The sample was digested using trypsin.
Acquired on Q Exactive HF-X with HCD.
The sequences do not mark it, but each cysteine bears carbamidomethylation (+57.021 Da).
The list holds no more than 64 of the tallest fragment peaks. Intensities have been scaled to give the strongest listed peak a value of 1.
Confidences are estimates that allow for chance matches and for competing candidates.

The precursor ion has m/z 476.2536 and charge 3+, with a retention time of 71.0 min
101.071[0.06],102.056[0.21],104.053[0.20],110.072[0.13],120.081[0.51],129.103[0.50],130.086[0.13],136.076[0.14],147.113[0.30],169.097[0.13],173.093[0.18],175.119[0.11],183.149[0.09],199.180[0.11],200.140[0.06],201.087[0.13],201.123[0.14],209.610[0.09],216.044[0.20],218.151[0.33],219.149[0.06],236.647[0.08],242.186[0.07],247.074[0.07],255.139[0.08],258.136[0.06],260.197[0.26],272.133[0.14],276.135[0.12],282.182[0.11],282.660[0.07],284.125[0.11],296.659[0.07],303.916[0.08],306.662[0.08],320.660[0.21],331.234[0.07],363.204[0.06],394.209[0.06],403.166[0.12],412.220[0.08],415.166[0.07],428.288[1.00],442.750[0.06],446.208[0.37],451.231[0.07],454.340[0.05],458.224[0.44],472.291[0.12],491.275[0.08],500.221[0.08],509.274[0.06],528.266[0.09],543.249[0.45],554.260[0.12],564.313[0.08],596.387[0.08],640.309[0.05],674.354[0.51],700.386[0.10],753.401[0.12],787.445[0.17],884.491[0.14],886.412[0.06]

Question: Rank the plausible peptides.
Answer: AKDMPPLMDPALK
Posterior probability: 0.99
Alternative assignments: none in contention

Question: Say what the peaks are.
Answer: [(428.288, "y4"), (674.354, "y6"), (129.103, "y1-18"), (446.208, "b4"), (147.113, "y1"), (260.197, "y2"), (320.660, "b6^2"), (104.053, "M immonium"), (787.445, "y7"), (884.491, "y8"), (272.133, "b5^2"), (130.086, "y1-17"), (169.097, "int PA"), (753.401, "b7"), (282.182, "int PAL"), (284.125, "int DPA"), (491.275, "y9^2"), (242.186, "y2-18"), (415.166, "int MDPA"), (247.074, "int DM"), (331.234, "y3"), (200.140, "b2"), (442.750, "y8^2"), (640.309, "b6")]